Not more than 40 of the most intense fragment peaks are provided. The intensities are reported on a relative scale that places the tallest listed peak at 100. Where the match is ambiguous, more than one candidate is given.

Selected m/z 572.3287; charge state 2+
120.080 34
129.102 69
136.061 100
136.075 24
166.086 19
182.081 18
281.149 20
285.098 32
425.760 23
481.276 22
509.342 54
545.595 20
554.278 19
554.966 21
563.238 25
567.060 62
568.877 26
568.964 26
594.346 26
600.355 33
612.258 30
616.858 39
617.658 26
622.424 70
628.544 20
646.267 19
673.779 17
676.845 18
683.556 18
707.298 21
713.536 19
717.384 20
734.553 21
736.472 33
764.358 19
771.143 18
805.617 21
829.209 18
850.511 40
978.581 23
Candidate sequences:
1. KPVALINNQF - very high, 99%
Mass error: -1.7 ppm; Protein match: Kappa-casein (CSN3, P02668); Protein positions: 67-76; Protein's organism: Bos taurus; Stretches of unproven order: K1-L5
Ion assignments: b6 = 622.42, b5 = 509.34, b8 = 850.51, immonium F = 120.08, b7 = 736.47, b9 = 978.58, b8^2+ = 425.76, b9-NH3^2+ = 481.28, y1 = 166.09

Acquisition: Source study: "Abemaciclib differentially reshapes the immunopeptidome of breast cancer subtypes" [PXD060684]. The sample analysed here came from Homo sapiens. The sample: strain: CAMA-1; material: cell line; health: breast adenocarcinoma (HR+); treatment: vehicle (DMSO). Take into account that no protease digestion was applied to these peptides. The experiment used LTQ FT as its mass spectrometer.